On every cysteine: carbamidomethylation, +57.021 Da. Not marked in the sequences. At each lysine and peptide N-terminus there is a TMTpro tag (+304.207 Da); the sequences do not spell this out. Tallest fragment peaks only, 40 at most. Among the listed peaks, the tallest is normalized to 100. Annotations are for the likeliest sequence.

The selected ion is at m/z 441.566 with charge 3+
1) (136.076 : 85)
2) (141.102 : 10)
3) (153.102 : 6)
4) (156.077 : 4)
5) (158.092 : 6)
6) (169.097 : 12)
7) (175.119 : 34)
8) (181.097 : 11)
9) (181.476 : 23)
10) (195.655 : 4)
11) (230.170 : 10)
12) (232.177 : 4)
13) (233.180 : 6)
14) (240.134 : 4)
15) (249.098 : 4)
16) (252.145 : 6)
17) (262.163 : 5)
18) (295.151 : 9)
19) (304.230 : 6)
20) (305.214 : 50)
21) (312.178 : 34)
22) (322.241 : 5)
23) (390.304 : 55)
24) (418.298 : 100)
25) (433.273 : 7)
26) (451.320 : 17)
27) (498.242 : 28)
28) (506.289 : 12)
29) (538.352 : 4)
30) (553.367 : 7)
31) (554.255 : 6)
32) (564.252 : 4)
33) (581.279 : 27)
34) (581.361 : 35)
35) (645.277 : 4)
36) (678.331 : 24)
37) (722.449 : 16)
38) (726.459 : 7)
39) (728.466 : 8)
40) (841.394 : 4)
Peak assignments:
175.119	y1
312.178	y2
498.242	y4
645.277	y5
418.298	b1
581.361	b2
158.092	y1-NH3
295.151	y2-NH3
581.279	y5-CH4SO
678.331	y6-CH4SO
841.394	y7-CH4SO
390.304	a1
553.367	a2
136.076	imm(Y)
305.214	whole tag
Match: IYPM[Oxidation]GEHR, probability 0.99
Theoretical neutral mass: 1321.6773 Da
Matched intensity: 72%
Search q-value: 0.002
Source protein: Secretogranin-1 (Chgb, P16014)
Neutral mass: 1321.676 Da
Order taken from the database: G5-E6

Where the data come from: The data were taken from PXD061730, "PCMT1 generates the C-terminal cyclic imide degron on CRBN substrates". Organisms in this study: Homo sapiens and Mus musculus. Sample details: run type: fraction series; material: hippocampus; tmt channels: wild type and Crbn knockout mice (4 each); fraction: 10. Digest: trypsin. Instrument: Orbitrap Eclipse, HCD.